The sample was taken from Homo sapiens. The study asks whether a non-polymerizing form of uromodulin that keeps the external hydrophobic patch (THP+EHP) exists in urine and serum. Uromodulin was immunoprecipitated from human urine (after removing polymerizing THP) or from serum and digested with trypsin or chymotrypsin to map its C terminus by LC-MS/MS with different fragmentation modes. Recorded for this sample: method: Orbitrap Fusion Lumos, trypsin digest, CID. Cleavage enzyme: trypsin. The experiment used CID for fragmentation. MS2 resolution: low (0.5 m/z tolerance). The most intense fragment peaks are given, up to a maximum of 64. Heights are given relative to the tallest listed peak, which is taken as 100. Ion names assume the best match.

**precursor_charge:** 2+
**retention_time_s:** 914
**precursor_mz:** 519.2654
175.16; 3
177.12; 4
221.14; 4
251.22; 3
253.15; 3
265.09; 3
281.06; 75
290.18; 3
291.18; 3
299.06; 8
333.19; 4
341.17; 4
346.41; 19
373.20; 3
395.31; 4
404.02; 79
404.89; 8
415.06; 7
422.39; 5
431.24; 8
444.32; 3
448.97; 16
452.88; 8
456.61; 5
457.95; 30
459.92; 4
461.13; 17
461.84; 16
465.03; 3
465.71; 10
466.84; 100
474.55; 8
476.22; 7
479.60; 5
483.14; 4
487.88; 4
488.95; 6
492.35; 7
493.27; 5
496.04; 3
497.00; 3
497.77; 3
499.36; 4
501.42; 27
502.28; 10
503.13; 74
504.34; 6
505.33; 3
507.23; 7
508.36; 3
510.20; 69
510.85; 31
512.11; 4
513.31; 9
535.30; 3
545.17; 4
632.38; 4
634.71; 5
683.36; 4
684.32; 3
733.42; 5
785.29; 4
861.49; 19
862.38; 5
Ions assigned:
* 466.84 = b9^2+
* 510.20 = prec-H2O^2+
* 457.95 = b9-H2O^2+ or b4
* 861.49 = b8
* 476.22 = y5-NH3
* 862.38 = b8 isotope
* 733.42 = b7
* 632.38 = b6
* 177.12 = y2
* 545.17 = b5
Top hit: RTLSSSTQAS (0.98)
Modifications: none
Molecular formula: C40H72N14O18
Precursor mass error: +1.3 ppm
Intensity explained: 30%
Bond coverage: 5 of 9
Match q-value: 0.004
Peptide ends: one end was not made by the enzyme
Residues the ladder does not order: R1-S5